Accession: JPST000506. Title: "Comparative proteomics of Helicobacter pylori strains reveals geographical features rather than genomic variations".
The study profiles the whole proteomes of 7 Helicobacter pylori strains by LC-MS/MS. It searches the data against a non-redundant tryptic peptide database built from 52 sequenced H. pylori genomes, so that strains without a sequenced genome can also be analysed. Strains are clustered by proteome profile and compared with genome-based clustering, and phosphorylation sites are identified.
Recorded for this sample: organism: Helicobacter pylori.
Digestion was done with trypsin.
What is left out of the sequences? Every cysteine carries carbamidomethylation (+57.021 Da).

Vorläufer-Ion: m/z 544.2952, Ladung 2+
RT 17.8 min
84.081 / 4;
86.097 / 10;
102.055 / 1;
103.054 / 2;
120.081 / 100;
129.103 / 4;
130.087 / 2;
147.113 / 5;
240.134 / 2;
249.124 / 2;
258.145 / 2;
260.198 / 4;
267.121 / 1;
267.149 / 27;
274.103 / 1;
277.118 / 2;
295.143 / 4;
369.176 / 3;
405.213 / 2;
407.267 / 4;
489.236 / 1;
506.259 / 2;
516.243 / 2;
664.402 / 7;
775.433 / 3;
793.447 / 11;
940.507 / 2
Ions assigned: 84.081 -> imm K-NH3; 86.097 -> imm L/I; 102.055 -> imm E; 120.081 -> imm F; 129.103 -> y1-H2O; 130.087 -> y1-NH3; 147.113 -> y1; 240.134 -> GSL-H2O internal; 249.124 -> FE-CO internal; 258.145 -> GSL internal; 260.198 -> y2; 267.149 -> a2; 274.103 -> EGS internal; 277.118 -> FE internal; 295.143 -> b2; 405.213 -> GSLF internal; 407.267 -> y3; 664.402 -> y6; 775.433 -> y7-H2O; 793.447 -> y7; 940.507 -> y8
Assignment: FFEGSLFLK - 0.99
Modified residues: none
Molecular formula: C55H78N10O13
Theoretical neutral mass: 1086.5750 Da
Intensity explained: 94%
Protein match: Fumarate reductase cytochrome b subunit (frdC, O06912)
Residues: 64-72
Organism: Helicobacter pylori
Neutral mass: 1086.576 Da
Order taken from the database: G4-L6